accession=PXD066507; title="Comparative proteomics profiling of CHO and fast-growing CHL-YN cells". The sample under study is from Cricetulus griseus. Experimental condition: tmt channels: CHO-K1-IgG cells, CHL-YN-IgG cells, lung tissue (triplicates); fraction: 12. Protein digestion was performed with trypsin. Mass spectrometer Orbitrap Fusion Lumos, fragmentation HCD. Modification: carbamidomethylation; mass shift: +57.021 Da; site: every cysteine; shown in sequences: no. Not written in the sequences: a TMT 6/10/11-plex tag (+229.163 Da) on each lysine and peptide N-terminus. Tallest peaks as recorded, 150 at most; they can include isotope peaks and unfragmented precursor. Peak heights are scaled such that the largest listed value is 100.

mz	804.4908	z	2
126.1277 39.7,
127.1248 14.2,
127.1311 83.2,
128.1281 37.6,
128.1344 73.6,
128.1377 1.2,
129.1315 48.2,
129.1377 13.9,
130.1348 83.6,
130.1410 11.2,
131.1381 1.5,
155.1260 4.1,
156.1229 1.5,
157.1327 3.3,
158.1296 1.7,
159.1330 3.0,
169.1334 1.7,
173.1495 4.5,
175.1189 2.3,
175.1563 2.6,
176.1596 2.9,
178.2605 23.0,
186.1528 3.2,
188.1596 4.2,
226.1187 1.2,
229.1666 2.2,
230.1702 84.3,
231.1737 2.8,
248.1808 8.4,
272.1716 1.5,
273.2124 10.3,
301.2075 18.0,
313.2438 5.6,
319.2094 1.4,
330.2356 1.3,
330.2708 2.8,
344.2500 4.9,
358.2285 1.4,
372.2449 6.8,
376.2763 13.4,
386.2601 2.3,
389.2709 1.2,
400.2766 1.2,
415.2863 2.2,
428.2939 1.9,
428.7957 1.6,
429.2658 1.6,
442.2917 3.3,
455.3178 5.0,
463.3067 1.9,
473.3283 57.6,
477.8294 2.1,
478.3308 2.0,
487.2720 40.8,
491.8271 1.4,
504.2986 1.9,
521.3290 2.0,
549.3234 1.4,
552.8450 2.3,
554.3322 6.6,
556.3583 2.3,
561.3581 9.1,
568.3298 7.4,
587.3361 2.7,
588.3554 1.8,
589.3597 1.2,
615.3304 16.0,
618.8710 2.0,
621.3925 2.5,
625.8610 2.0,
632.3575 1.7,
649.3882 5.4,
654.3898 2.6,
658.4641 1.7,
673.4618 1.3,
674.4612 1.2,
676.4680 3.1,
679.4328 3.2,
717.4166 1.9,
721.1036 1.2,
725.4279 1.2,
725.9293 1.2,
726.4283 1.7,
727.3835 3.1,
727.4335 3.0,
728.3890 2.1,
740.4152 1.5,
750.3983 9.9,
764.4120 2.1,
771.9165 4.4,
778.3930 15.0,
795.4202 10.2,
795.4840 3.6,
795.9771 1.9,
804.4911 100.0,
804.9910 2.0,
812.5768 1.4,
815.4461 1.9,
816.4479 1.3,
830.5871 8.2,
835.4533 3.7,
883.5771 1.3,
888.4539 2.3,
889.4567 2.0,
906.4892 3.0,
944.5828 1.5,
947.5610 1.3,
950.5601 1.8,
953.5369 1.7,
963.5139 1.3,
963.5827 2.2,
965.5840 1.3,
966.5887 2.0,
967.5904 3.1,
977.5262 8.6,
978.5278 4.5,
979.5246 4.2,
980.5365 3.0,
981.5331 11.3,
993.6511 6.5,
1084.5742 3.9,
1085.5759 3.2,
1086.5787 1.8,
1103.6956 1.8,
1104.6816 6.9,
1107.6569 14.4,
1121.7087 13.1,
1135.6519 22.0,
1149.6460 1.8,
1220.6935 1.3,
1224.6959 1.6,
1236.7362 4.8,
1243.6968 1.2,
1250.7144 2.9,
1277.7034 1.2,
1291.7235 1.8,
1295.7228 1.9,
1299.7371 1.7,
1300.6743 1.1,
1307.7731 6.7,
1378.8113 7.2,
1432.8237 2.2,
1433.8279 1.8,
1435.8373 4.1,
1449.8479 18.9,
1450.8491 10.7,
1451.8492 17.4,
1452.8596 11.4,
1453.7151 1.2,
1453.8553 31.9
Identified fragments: precursor++ = 804.4911, cleaved tag = 230.1702, tag reporter = 130.1348, tag reporter = 127.1311, tag reporter = 128.1344, y2 = 473.3283, tag reporter = 129.1315, b3 = 487.2720, tag reporter = 126.1277, tag reporter = 128.1281, b6 = 1135.6519, b1 = 301.2075, b4 = 615.3304, b5 = 778.3930, a6 = 1107.6569, tag reporter = 127.1248, tag reporter = 129.1377, y1 = 376.2763, y5 = 1121.7087, tag reporter = 130.1410, a1 = 273.2124, a5 = 750.3983, y5++ = 561.3581, y3 = 830.5871, b6++ = 568.3298, y5-NH3 = 1104.6816, b2 = 372.2449, y7 = 1307.7731, y4 = 993.6511, internal-QYK = 649.3882, y2-H2O = 455.3178, a2 = 344.2500, y6 = 1236.7362, precursor-H2O++ = 795.4840, cleaved tag isotope = 231.1737, a4 = 587.3361, y7++ = 654.3898, y5-NH3++ = 552.8450, internal-DQYK = 764.4120, y6++ = 618.8710, internal-YK = 521.3290, precursor++ isotope = 804.9910, tag reporter = 131.1381, y3-H2O = 812.5768, tag reporter = 128.1377
Peptide: AADQYKPK
Estimated confidence: 99%
Formula: C65[13C]12H125N14[15N]3O19
Explained intensity: 71%
Cleavages seen: 7 of 7
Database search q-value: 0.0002